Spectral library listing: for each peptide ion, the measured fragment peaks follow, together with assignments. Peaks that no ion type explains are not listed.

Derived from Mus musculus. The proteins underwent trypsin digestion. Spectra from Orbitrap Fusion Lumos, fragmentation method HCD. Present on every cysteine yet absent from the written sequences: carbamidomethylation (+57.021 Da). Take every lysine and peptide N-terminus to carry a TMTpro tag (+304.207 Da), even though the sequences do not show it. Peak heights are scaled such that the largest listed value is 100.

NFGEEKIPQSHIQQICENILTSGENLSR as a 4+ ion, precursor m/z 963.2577
110.071 = 100 <imm. H>
175.119 = 22 <y1>
305.215 = 64 <whole tag>
538.333 = 43 <a2>
626.017 = 13 <b11 3+>
626.348 = 22 <b11 3+ iso1>
657.372 = 27 <b6 2+>
657.872 = 41 <b6 2+ iso1>
706.394 = 22 <b13 3+>
713.914 = 77 <b7 2+>
749.076 = 13 <b14 3+>
749.414 = 32 <b14 3+ iso1>
762.374 = 19 <y7>
826.467 = 17 <b9 2+>
863.421 = 41 <y8>
921.144 = 11 <b18 3+>
938.513 = 19 <b11 2+>
976.499 = 40 <y9>
1089.595 = 31 <y10>
1203.628 = 11 <y11>
1332.676 = 20 <y12>
1492.707 = 12 <y13>
1493.711 = 14 <y13 iso1>
Certainty: confident, 99%

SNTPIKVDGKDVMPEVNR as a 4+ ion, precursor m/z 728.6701
175.119 = 38 <y1>
272.136 = 10 <y2-NH3>
289.163 = 10 <y2>
305.215 = 36 <whole tag>
388.231 = 35 <y3>
392.248 = 10 <b1>
506.290 = 19 <b2>
579.344 = 7 <a3>
597.302 = 8 <y5-NH3>
607.338 = 53 <b3>
614.327 = 66 <y5>
625.393 = 28 <b6 2+>
674.932 = 17 <b7 2+>
690.081 = 45 <b11 3+>
699.069 = 7 <y13 3+>
723.101 = 12 <b12 3+>
724.171 = 7 <p-H2O 4+>
724.414 = 21 <p-NH3 4+>
724.666 = 15 <p-NH3 4+ iso1>
724.898 = 100 <y10 2+>
732.441 = 52 <b8 2+>
745.366 = 30 <y6>
766.784 = 25 <b13 3+>
769.111 = 16 <y15 3+>
769.447 = 24 <y15 3+ iso1>
782.411 = 19 <y11 2+>
817.473 = 16 <b5>
831.947 = 16 <y12 2+>
840.811 = 7 <y17 3+>
842.147 = 16 <b15 3+>
844.436 = 77 <y7>
857.540 = 8 <int. PIKVD>
959.460 = 17 <y8>
1048.101 = 14 <y13 2+>
1153.166 = 16 <y15 2+>
1448.786 = 22 <y10>
1563.813 = 8 <y11>
Certainty: confident, 99%

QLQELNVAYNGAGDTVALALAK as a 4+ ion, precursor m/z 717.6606
101.071 = 4 <imm. Q>
102.055 = 6 <imm. E>
136.076 = 12 <imm. Y>
157.133 = 8 <int. AL-CO>
185.128 = 5 <int. AL>
186.123 = 4 <int. NV-CO>
214.119 = 5 <int. NV>
228.134 = 6 <int. LN>
242.149 = 4 <int. LQ>
243.110 = 5 <int. NGA>
256.166 = 5 <int. ALA>
258.109 = 10 <int. QE>
305.215 = 11 <whole tag>
357.176 = 8 <int. ELN>
433.273 = 34 <b1>
451.321 = 90 <y1>
522.358 = 100 <y2>
546.358 = 25 <b2>
635.443 = 39 <y3>
674.417 = 38 <b3>
706.479 = 31 <y4>
775.467 = 6 <a4>
803.459 = 68 <b4>
819.562 = 8 <y5>
890.599 = 14 <y6>
916.544 = 25 <b5>
1030.590 = 23 <b6>
1129.657 = 16 <b7>
1200.689 = 8 <b8>
Certainty: confident, 99%